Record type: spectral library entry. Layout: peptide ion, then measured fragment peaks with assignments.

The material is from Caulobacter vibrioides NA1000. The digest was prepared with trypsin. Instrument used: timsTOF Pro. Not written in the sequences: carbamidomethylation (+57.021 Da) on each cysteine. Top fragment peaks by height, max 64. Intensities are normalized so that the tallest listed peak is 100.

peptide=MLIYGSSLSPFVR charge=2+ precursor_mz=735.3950
217.136 48 a(2)
222.122 13
243.135 15
245.131 13 b(2)
272.159 23
274.125 12
277.288 12
286.147 9
307.142 9
313.191 16
340.127 12
358.215 57 b(3)
385.178 13
403.164 49
405.762 23
424.149 14
463.261 11
465.212 11
487.304 9
490.228 9
518.311 19 y(4)
524.255 14
527.211 13
530.324 12
534.186 15
535.197 11
538.778 25
552.245 25
554.200 9
558.336 25
559.340 32
573.247 10
578.305 15 b(5)
589.325 17
593.329 16
605.316 10
605.336 12 y(5)
606.349 10
639.283 9
640.284 15
645.297 24
657.397 48
666.783 12
672.385 10
676.316 12
679.859 15
689.339 14
691.390 16
696.337 14
706.878 10
719.413 13
719.438 11
726.899 16
747.386 14
806.459 18
827.506 42
892.490 65 y(8)
938.552 11
949.516 100 y(9)
956.554 23
1053.622 11
1112.581 94 y(10)
1218.539 22
1225.657 15 y(11)
Estimated confidence: confident, 99%